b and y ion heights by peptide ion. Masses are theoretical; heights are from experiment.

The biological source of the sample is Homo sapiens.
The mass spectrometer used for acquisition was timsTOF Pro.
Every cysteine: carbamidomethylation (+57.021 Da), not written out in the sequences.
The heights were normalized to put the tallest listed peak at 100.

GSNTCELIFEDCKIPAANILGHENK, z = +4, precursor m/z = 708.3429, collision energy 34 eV
- 349.185/85 y6²⁺
- 527.257/82 y4
- 582.312/87 y11²⁺
- 584.279/93 y5
- 649.225/75 b6
- 697.363/22 y6
- 702.902/78 y13²⁺
- 810.447/37 y7
- 834.374/49 b14²⁺
- 978.486/69 y17²⁺
- 1163.617/100 y11
- 1266.531/51 b11

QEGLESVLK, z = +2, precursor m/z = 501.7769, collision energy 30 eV
- 258.108/33 b2
- 260.197/19 y2
- 315.130/17 b3
- 359.265/34 y3
- 446.297/22 y4
- 557.257/17 b5
- 575.340/46 y5
- 644.289/17 b6
- 688.424/5 y6
- 743.357/18 b7
- 745.445/100 y7
- 874.488/31 y8

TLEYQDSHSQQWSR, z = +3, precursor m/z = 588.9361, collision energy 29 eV
- 565.752/61 y9²⁺
- 629.782/55 y10²⁺
- 711.313/77 y11²⁺
- 775.835/100 y12²⁺
- 791.379/49 y6
- 928.438/49 y7
- 1015.470/30 y8
- 1130.497/56 y9

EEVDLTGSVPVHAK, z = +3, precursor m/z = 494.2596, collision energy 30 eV
- 218.150/6 y2
- 355.209/59 y3
- 358.161/69 b3
- 454.277/49 y4
- 473.188/43 b4
- 551.330/100 y5
- 586.272/38 b5
- 650.398/67 y6
- 687.320/40 b6
- 737.430/35 y7
- 794.452/15 y8
- 895.500/46 y9
- 1008.584/24 y10
- 1123.611/65 y11

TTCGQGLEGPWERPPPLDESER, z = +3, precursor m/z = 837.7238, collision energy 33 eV
- 520.236/32 y4
- 635.263/46 y5
- 718.319/36 b7
- 736.833/59 b13²⁺
- 804.394/32 y13²⁺
- 832.905/35 y14²⁺
- 833.886/26 b15²⁺
- 847.361/85 b8
- 897.426/38 y15²⁺
- 982.479/100 y17²⁺
- 1039.505/43 y9
- 1046.508/43 y18²⁺
- 1075.019/18 y19²⁺
- 1104.505/31 b20²⁺
- 1155.034/32 y20²⁺
- 1187.515/49 b11

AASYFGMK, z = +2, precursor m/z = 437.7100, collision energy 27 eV
- 278.153/73 y2
- 335.175/56 y3
- 482.243/60 y4
- 645.307/100 y5
- 732.339/39 y6
- 803.376/62 y7

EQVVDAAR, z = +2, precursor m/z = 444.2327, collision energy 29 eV
- 246.156/33 y2
- 258.108/45 b2
- 317.193/53 y3
- 432.220/100 y4
- 531.289/93 y5
- 630.357/68 y6
- 758.416/19 y7